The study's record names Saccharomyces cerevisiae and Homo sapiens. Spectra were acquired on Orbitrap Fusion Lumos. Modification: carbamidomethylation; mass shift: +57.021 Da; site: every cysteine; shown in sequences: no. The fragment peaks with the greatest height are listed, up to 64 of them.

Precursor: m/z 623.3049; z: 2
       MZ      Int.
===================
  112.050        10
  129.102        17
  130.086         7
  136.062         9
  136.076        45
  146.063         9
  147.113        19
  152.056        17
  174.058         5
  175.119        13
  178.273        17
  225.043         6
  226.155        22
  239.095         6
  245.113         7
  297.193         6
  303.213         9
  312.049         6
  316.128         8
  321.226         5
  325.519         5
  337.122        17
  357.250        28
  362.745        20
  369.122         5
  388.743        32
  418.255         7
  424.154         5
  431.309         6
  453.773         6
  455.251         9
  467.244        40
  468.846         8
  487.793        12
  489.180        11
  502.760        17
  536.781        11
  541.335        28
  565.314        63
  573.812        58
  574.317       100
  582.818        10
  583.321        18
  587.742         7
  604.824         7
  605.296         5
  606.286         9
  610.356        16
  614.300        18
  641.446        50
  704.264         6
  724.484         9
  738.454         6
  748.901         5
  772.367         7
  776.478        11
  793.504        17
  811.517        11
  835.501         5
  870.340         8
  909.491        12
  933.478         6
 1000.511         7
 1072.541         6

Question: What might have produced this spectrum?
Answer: (+42.01)-MYST(+79.97)PLKKR
Certainty: 99%

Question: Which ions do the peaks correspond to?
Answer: 175.12 (y1), 303.21 (y2), 431.31 (y3), 641.45 (y5), 321.23 (y5²⁺), 909.49 (y7), 455.25 (y7²⁺), 536.78 (y8²⁺), 174.06 (b1), 337.12 (b2), 424.15 (b3), 724.48 (y6-H3PO4), 362.75 (y6-H3PO4²⁺), 811.52 (y7-H3PO4), 487.79 (y8-H3PO4²⁺), 146.06 (a1), 574.32 (prec-H3PO4²⁺), 614.30 (prec-H2O²⁺), 136.08 (imm(Y))